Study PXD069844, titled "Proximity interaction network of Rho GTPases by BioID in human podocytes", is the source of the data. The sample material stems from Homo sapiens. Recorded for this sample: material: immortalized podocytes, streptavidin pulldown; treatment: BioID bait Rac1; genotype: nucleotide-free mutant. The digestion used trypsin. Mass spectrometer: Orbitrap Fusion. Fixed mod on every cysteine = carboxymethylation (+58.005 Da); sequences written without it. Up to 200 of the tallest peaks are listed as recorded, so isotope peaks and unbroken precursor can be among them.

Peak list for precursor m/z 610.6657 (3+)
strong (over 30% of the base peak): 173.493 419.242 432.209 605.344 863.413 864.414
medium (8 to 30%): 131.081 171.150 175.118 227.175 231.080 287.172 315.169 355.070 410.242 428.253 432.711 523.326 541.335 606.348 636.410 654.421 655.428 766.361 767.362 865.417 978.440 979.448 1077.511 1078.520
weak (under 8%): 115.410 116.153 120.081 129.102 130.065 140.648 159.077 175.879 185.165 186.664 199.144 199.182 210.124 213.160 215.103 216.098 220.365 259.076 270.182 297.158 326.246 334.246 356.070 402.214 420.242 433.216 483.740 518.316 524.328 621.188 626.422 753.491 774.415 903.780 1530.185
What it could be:
- SAGVLLLVVDPCSVPFR: 0.99
PTMs: only the fixed ones
Formula: C83H136N20O24S
Calculated monoisotopic mass: 1828.9757 Da
Precursor error: -0.2 ppm
Intensity explained: 86%
Cleavages seen: 14 of 16
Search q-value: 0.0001
Protein match: Cell surface hyaluronidase CEMIP2 (CEMIP2, Q9UHN6)
Location: 1242-1258
Organism: Homo sapiens
Annotation: 120.081 -> F immonium; 131.081 -> a2; 159.077 -> b2; 171.150 -> internal VV-CO; 175.118 -> y1; 185.165 -> internal VL-CO; 199.144 -> internal VV; 199.182 -> internal LL-CO; 210.124 -> y3++; 213.160 -> internal VL; 215.103 -> internal VD; 216.098 -> b3; 227.175 -> internal LL; 231.080 -> internal PC-CO; 259.076 -> internal PC; 270.182 -> internal GVL; 287.172 -> a4; 297.158 -> b4-H2O; 315.169 -> b4; 326.246 -> internal VLL; 402.214 -> y3-NH3; 410.242 -> b5-H2O; 419.242 -> y3; 420.242 -> y3 iso1; 428.253 -> b5; 432.209 -> y7++; 432.711 -> y7++ iso1; 433.216 -> y7++ iso2; 518.316 -> y4; 523.326 -> b6-H2O; 524.328 -> b6-H2O iso1; 541.335 -> b6; 605.344 -> y5; 606.348 -> y5 iso1; 626.422 -> a7; 636.410 -> b7-H2O; 654.421 -> b7; 655.428 -> b7 iso1; 753.491 -> b8; 766.361 -> y6; 767.362 -> y6 iso1; 863.413 -> y7; 864.414 -> y7 iso1; 865.417 -> y7 iso2; 978.440 -> y8; 979.448 -> y8 iso1; 1077.511 -> y9; 1078.520 -> y9 iso1